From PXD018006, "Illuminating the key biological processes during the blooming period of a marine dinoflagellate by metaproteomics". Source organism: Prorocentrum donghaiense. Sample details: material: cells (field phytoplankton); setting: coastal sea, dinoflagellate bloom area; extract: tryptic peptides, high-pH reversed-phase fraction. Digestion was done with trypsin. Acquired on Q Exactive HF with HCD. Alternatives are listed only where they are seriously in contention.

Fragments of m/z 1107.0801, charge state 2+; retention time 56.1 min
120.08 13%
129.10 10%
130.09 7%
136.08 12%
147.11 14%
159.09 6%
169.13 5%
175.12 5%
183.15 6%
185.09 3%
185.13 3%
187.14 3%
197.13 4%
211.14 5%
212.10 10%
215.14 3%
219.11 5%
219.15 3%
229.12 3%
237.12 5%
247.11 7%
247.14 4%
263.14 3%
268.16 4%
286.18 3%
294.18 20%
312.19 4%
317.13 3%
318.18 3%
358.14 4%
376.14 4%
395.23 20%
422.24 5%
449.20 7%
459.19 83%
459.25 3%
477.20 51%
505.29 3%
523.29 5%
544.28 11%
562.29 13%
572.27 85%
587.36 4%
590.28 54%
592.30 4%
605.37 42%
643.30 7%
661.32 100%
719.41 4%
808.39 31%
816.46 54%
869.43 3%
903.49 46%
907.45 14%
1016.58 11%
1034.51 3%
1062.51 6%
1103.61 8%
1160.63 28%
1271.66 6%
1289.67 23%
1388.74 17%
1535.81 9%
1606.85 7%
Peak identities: [(147.11, "y(1)+ +K"), (294.18, "y(2)+ +F"), (395.23, "y(3)+ +T"), (605.37, "y(5)+ +PI"), (719.41, "y(6)+ +N"), (816.46, "y(7)+ +P"), (903.49, "y(8)+ +S"), (1016.58, "y(9)+ +L"), (1103.61, "y(10)+ +S"), (1160.63, "y(11)+ +G"), (1289.67, "y(12)+ +E"), (1388.74, "y(13)+ +V"), (1535.81, "y(14)+ +F"), (1606.85, "y(15)+ +A"), (129.10, "y(1)-H2O+"), (130.09, "y(1)-NH3+"), (1271.66, "y(12)-H2O+"), (212.10, "b(2)-H2O+"), (477.20, "b(4)-NH3+"), (590.28, "b(5)-NH3+"), (661.32, "b(6)-NH3+"), (808.39, "b(7)-NH3+"), (907.45, "b(8)-NH3+"), (183.15, "internal PI-CO"), (185.09, "internal SP"), (185.13, "internal IA"), (187.14, "internal TI-CO"), (197.13, "internal TI-H2O"), (211.14, "internal PI"), (215.14, "internal TI"), (219.11, "internal AF"), (219.15, "internal FV-CO"), (229.12, "internal VE"), (247.14, "internal FV"), (268.16, "internal TIA-H2O"), (286.18, "internal TIA"), (312.19, "internal PIT"), (318.18, "internal AFV"), (422.24, "internal PNPI"), (523.29, "internal PNPIT"), (120.08, "imm. F"), (136.08, "imm. Y")]
Ranked matches:
1. QTYTIAFVEGSLSPNPITFK, probability 50%
2. QTYTIAFVEGSLSPNPLTFK, probability 50%
The sequence fits with Ile and with Leu.
Precursor neutral mass: 2212.146 Da